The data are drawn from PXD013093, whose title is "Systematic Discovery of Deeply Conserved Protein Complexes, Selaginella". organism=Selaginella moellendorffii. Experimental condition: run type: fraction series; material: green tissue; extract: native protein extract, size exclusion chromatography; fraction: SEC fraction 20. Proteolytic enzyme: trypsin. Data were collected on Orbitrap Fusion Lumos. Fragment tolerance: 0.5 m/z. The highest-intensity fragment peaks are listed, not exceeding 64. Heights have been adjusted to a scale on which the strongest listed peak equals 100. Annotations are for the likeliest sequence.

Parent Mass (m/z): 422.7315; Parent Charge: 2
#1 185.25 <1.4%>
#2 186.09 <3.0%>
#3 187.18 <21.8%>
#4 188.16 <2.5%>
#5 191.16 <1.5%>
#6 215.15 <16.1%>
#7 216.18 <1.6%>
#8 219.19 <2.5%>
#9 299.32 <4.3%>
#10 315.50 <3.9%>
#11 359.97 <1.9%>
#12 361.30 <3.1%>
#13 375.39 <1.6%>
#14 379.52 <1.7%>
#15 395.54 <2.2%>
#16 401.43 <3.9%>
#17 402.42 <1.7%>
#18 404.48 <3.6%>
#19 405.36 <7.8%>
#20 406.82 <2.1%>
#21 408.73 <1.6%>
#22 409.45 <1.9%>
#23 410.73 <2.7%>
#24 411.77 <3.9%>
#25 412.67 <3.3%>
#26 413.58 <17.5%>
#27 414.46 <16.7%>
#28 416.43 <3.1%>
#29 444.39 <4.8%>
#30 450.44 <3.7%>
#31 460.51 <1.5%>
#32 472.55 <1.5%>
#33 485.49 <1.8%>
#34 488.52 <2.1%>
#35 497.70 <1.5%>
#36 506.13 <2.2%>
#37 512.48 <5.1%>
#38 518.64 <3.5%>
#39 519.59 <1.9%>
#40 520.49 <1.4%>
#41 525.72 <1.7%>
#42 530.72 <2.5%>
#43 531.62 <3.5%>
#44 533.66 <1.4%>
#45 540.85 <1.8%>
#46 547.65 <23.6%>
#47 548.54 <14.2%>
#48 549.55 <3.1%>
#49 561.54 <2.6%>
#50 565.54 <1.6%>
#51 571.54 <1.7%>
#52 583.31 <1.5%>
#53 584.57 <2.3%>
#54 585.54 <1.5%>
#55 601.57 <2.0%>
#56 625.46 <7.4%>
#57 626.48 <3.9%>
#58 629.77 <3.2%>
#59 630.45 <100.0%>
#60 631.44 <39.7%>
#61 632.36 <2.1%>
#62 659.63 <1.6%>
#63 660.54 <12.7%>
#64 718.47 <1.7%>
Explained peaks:
315.50  y3
444.39  y4
630.45  y5
215.15  b2
401.43  b3
512.48  b4-H2O
187.18  a2
413.58  prec-H2O(2+)
631.44  y5+i
Peptide candidates: {"TLWEAPK": "probable, 90%"}
Elemental formula: C40H61N9O11
Calculated mass: 843.4491 Da
Precursor error: -0.7 ppm
Share of listed intensity explained: 52%
Observed mass: 843.448 Da
Residues whose order the peaks leave open: T1-L2, A5-K7